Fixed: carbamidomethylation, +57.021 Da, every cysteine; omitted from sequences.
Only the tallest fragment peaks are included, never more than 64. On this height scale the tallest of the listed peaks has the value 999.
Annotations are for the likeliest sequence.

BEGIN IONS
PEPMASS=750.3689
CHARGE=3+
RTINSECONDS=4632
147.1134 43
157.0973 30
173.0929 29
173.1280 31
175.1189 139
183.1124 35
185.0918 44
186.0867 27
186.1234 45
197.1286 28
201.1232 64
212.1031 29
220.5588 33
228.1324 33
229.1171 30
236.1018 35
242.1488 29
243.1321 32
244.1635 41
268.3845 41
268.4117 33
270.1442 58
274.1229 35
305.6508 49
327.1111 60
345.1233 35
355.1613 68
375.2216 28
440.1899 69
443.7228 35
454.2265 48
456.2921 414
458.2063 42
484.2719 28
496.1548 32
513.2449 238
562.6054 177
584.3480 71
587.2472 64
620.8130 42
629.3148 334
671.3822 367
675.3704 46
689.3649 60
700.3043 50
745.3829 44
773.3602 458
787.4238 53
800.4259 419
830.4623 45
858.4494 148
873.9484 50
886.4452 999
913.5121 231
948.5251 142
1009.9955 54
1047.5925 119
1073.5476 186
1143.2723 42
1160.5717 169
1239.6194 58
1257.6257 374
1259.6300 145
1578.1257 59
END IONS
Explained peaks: y1 at 175.1189, int. PSC-H2O at 327.1111, int. PSC at 345.1233, y4 at 456.2921, int. LPSC at 458.2063, y5 at 584.3480, int. PSCLE at 587.2472, y11++ at 629.3148, y6 at 671.3822, y7 at 800.4259, y8 at 913.5121, y9 at 1073.5476, y10 at 1160.5717, y11-H2O at 1239.6194, y11 at 1257.6257
Best candidate: (ac)-M(ox)FPNAPYLPSCLESQPAIR, highly likely, 90%
Modified residues: acetylation on the N-terminus and oxidation on M1
Formula: C100H153N25O30S2
Calculated monoisotopic mass: 2248.0657 Da
Error: +8.5 ppm
Cleavages seen: 9 of 18
Source protein: Wilms tumor protein (WT1, P19544)
Position in protein: 127-145
Species: Homo sapiens
Order not shown by the fragments: M1-L8, P16-I18

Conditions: The sample was obtained from Homo sapiens. The proteins underwent trypsin digestion. Ions fragmented via HCD.